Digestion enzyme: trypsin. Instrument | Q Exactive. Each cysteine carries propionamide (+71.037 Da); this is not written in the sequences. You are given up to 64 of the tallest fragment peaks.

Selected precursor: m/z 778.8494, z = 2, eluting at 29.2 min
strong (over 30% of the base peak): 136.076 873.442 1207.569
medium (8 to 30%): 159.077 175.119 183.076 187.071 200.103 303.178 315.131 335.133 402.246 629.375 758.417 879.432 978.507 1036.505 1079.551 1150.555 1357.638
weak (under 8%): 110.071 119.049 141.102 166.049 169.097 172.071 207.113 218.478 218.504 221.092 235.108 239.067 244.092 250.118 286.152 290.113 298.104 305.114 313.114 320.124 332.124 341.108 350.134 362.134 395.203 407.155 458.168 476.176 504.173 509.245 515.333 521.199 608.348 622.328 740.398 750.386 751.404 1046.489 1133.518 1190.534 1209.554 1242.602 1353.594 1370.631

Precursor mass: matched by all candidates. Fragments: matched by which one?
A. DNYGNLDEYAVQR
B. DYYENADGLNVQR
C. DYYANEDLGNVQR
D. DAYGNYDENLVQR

D fits best. The matched b and y ions number 3 for A, 4 for B, 3 for C and 15 for D.

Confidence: 0.99
Marked peaks: 175.119 y1 +R, 303.178 y2 +Q, 402.246 y3 +V, 515.333 y4 +L, 629.375 y5 +N, 758.417 y6 +E, 873.442 y7 +D, 1036.505 y8 +Y, 1150.555 y9 +N, 1207.569 y10 +G, 1370.631 y11 +Y, 187.071 b2 +DA, 350.134 b3 +Y, 407.155 b4 +G, 521.199 b5 +N, 286.152 y2-NH3, 740.398 y6-H2O, 1133.518 y9-NH3, 1190.534 y10-NH3, 332.124 b3-H2O, 504.173 b5-NH3, 159.077 a2, 172.071 int(GN), 207.113 int(AY-CO), 221.092 int(YG), 235.108 int(AY), 244.092 int(EN), 335.133 int(YGN), 136.076 imm. Y